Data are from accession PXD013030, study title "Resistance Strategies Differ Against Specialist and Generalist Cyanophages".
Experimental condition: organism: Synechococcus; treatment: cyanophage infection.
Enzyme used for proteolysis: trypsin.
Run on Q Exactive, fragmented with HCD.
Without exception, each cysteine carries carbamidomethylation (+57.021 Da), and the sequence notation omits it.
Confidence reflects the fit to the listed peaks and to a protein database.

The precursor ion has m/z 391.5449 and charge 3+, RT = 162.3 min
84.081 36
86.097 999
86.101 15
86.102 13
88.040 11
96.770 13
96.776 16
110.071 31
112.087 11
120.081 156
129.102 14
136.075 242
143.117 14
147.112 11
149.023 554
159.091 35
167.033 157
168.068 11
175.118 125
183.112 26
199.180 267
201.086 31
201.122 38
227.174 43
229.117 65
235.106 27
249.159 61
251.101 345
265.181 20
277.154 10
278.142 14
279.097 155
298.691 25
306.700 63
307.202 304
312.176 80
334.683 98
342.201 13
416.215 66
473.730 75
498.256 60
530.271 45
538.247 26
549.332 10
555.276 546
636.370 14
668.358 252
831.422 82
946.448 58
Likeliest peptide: LLDYLGWHR 99%
Chemical formula: C56H81N15O13; Share of listed intensity explained: 72%; Backbone bonds with an ion: 8 of 8; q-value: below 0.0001; Neutral mass: 1171.613 Da
Peak identities: y1 = 175.118, y2 = 312.176, y3 = 498.256, y4 = 555.276, y4^2 = 278.142, y5 = 668.358, y5^2 = 334.683, y6 = 831.422, y6^2 = 416.215, y7 = 946.448, y7^2 = 473.730, y8^2 = 530.271, b2 = 227.174, b3 = 342.201, y4-17 = 538.247, a2 = 199.180, internal LD-28 = 201.122, internal LD = 229.117, internal YL-28 = 249.159, internal DY-28 = 251.101, internal YL = 277.154, internal DY = 279.097, imm. L/I = 86.097, imm. D = 88.040, imm. H = 110.071, imm. R-17 = 112.087, imm. Y = 136.075, imm. W = 159.091